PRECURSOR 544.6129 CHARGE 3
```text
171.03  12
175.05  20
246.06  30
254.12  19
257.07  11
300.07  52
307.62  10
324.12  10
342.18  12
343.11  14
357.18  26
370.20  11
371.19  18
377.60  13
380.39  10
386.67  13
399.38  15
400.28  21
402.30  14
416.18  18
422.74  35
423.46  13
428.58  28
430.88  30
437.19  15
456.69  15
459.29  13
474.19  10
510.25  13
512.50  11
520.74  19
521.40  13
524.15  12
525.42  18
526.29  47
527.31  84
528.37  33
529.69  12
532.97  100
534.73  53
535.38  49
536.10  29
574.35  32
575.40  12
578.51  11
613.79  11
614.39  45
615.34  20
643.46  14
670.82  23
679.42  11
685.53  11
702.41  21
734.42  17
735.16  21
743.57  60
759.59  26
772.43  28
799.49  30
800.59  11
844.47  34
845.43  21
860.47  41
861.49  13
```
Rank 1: KEVANTETGQDAIQK, probability 99%
Mods: none | Precursor error: +0.4 ppm | Cleavages seen: 8 of 14 | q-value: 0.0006 | Protein's organism: Thermaerobacillus caldiproteolyticus | Precursor neutral mass: 1630.817 Da | Order taken from the database: K1-V3, A4-T6, A12-Q14
Explained peaks: 743.57: b14++ | 860.47: y8+ | 574.35: y5+ | 430.88: y8++ | 772.43: b7+ | 357.18: b3+ | 400.28: a4+ | 702.41: y6+ | 437.19: b8++ | 643.46: b6+ | 459.29: y4+ | 386.67: b7++ | 861.49: y8+ isotope | 575.40: y5+ isotope | 529.69: b10++ | 380.39: y7++

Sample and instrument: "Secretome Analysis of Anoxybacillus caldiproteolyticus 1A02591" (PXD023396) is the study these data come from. In terms of species, the sample is from Thermaerobacillus caldiproteolyticus. Sample conditions: strain: 1A02591; material: culture supernatant (secretome); medium: casein medium (0.3% casein, 0.2% yeast extract, artificial seawater, pH 7.5); time: 12 h growth at 55°C; extract: TCA/acetone precipitated proteins, trypsin digest; genome: JAEILW000000000. The digestion used trypsin. Spectra from LTQ Orbitrap Elite, fragmentation method CID. Low-resolution MS/MS; allow 0.5 m/z on fragment masses.